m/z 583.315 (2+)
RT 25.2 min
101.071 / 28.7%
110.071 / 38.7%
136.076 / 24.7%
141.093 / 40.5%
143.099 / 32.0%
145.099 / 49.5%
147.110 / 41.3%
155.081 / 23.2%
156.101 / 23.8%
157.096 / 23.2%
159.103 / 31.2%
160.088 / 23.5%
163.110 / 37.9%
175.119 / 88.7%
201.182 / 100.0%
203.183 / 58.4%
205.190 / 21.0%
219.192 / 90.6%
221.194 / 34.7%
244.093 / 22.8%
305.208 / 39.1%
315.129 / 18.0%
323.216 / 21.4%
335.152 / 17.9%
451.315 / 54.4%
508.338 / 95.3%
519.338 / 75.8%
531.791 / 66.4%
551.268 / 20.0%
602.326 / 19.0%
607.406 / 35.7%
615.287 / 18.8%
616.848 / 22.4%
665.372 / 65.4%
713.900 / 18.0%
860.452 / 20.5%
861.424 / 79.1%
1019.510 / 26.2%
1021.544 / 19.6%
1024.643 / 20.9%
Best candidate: [+304.2054]-C[+57.0215]VAENLR, probability 35%
Assignments: y1 at 175.12, y5 at 602.33, b5-NH3 at 861.42

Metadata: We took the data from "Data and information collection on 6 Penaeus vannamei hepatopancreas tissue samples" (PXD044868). Sample from Penaeus vannamei. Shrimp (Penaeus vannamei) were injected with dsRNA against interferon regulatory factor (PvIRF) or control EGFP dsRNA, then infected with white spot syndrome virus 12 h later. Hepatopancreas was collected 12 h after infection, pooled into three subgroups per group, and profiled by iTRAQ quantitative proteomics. Recorded for this sample: material: hepatopancreas; treatment: white spot syndrome virus infection; time: 12 h post infection. Digestion: trypsin. Recorded on Q Exactive HF.